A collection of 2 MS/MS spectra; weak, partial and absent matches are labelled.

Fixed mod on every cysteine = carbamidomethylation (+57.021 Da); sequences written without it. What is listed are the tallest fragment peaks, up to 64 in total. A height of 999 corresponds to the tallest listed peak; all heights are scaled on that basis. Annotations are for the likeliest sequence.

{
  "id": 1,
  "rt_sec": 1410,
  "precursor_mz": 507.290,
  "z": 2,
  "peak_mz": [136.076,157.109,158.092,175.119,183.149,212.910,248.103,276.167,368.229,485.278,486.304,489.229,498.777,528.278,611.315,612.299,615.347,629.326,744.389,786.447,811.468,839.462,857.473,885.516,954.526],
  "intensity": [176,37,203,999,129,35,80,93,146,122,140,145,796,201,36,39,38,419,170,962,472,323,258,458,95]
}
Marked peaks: y1 +R (175.119); y4 +TLP (486.304); y5 +E (615.347); y6 +E (744.389); y7 +L (857.473); b4 (528.278); b5 +T (629.326); b7 +LP (839.462); y1-H2O (157.109); y1-NH3 (158.092); y3-NH3 (368.229); b5-H2O (611.315); b5-NH3 (612.299); a7 (811.468); parent-NH3++ (498.777)
Best candidate: RLEETLPR
Reliability: 0.80
Other possibilities: RLEETPLR (prob. 0.20)
The peaks leave doubt about the order of one residue pair.

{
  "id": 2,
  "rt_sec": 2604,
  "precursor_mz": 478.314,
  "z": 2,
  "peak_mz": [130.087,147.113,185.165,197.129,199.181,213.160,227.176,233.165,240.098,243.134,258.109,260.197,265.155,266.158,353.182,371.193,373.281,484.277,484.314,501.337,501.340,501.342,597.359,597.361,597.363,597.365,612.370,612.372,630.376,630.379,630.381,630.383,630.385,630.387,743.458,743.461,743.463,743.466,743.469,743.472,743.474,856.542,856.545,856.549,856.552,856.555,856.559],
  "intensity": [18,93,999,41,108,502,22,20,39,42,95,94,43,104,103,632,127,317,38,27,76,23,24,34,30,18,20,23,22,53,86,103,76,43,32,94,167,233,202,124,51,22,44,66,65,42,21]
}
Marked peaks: none made
Best candidate: none found

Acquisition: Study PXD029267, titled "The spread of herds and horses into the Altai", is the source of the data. Sampled organism(s): Homo sapiens. Experimental condition: material: dental calculus (ancient). Digestion enzyme: trypsin. The mass spectrometer used for acquisition was Q Exactive HF.